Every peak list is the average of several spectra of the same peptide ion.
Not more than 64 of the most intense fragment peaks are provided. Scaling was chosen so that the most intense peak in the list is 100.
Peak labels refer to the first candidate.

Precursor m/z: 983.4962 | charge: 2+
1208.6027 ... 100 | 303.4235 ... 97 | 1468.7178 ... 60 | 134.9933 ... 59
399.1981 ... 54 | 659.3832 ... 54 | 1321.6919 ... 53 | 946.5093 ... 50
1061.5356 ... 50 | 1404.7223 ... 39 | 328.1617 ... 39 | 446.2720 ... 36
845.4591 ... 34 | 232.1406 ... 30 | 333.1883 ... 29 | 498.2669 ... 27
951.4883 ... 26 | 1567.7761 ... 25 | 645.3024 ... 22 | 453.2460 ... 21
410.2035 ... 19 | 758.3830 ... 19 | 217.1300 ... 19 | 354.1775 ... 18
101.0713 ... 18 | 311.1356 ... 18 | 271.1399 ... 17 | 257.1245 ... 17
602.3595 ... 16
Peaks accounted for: {"232.14": "y2", "333.19": "y3", "446.27": "y4", "602.36": "y6", "659.38": "y7", "845.46": "y8", "946.51": "y9", "1061.54": "y10", "1208.60": "y11", "1321.69": "y12", "1468.72": "y13", "1567.78": "y14", "328.16": "b4", "399.20": "b5", "498.27": "b6", "645.30": "b7", "758.38": "b8", "1404.72": "y13-CH4SO", "311.14": "b4-NH3", "101.07": "a2", "951.49": "precursor-CH4SO++", "257.12": "int. GAQ", "271.14": "int. AQA"}
Rank 1: AGAQAVM[Oxidation]IFDTWGGVLTGR
P(correct): 0.99
Other contenders: none close
Theoretical neutral mass: 1964.9778 Da
Explained intensity: 78%
Bond coverage: 13 of 18
From protein: Uroporphyrinogen decarboxylase (hemE, P29680)
Species: Escherichia coli
Order not fixed by the main ion series: A1-Q4, G14-V15, G18-R19

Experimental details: Species: Escherichia coli. The experiment used HCD for fragmentation.